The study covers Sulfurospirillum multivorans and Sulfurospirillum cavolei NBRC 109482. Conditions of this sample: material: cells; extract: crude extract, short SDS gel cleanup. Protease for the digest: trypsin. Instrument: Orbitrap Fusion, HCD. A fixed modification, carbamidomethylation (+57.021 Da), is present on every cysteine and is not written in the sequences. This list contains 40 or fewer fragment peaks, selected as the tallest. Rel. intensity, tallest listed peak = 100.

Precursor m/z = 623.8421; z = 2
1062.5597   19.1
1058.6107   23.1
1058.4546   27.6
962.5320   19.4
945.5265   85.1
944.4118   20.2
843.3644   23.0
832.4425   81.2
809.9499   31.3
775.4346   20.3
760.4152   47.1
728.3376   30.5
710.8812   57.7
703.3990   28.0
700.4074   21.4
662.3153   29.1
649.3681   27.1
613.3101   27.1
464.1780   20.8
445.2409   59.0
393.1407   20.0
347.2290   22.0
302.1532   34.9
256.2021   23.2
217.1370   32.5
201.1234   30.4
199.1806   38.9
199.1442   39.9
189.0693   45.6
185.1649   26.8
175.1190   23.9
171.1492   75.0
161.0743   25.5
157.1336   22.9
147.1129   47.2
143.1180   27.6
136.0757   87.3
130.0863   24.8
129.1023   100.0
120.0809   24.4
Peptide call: GMIIENELSLK
Estimated confidence: almost certain
Modifications: none; Formula: C54H95N13O18S; Calculated monoisotopic mass: 1245.6639 Da; Explained intensity: 35%; Bonds covered: 6 of 10; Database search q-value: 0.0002; Source protein: Fumarate reductase flavoprotein subunit (frdA, A0AA86AJI6); Protein positions: 605-615; Species: Sulfurospirillum multivorans; Neutral mass: 1245.670 Da; Stretches of unproven order: G1-M2, N6-L8, S9-L10
Annotation:
1062.5597   19.1 (?)
1058.6107   23.1 (y9)
1058.4546   27.6 (?)
962.5320   19.4 (?)
945.5265   85.1 (y8)
944.4118   20.2 (?)
843.3644   23.0 (?)
832.4425   81.2 (y7)
809.9499   31.3 (?)
775.4346   20.3 (?)
760.4152   47.1 (?)
728.3376   30.5 (?)
710.8812   57.7 (?)
703.3990   28.0 (y6)
700.4074   21.4 (?)
662.3153   29.1 (?)
649.3681   27.1 (?)
613.3101   27.1 (?)
464.1780   20.8 (?)
445.2409   59.0 (?)
393.1407   20.0 (?)
347.2290   22.0 (y3)
302.1532   34.9 (b3)
256.2021   23.2 (?)
217.1370   32.5 (?)
201.1234   30.4 (?)
199.1806   38.9 (?)
199.1442   39.9 (?)
189.0693   45.6 (b2)
185.1649   26.8 (?)
175.1190   23.9 (?)
171.1492   75.0 (?)
161.0743   25.5 (a2)
157.1336   22.9 (?)
147.1129   47.2 (y1)
143.1180   27.6 (?)
136.0757   87.3 (?)
130.0863   24.8 (y1-NH3)
129.1023   100.0 (y1-H2O)
120.0809   24.4 (?)